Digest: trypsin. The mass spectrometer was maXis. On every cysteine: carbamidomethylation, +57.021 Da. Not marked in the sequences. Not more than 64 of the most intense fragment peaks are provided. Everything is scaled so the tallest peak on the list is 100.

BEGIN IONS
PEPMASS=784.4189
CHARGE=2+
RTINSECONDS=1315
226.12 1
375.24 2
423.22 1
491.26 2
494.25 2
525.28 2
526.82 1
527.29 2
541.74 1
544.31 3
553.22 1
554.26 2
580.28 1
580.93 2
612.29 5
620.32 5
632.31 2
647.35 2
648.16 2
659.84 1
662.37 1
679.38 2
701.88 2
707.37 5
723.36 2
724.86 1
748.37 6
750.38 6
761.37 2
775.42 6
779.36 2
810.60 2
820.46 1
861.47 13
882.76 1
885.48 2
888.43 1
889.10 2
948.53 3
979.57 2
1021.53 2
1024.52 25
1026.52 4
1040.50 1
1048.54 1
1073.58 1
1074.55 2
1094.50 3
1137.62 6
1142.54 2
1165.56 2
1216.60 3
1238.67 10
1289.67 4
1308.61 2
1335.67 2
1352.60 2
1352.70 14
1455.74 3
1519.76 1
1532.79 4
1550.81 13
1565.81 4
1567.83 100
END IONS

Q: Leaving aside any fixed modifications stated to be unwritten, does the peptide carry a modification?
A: No, none.

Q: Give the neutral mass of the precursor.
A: From (m/z − 1.00728) × 2 we get 1566.823 Da.

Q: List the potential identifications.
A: SKNTLYLQMNSLR
P(correct): 99%

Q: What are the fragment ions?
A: 375.24 is y3+; 527.29 is b5-NH3+; 544.31 is b5+; 620.32 is y5+; 632.31 is b11-NH3++; 679.38 is a6+; 707.37 is b6+; 748.37 is y6+; 775.42 is precursor-H2O++; 820.46 is b7+; 861.47 is y7+; 1024.52 is y8+; 1137.62 is y9+; 1238.67 is y10+; 1335.67 is y11-NH3+; 1352.70 is y11+; 1567.83 is precursor+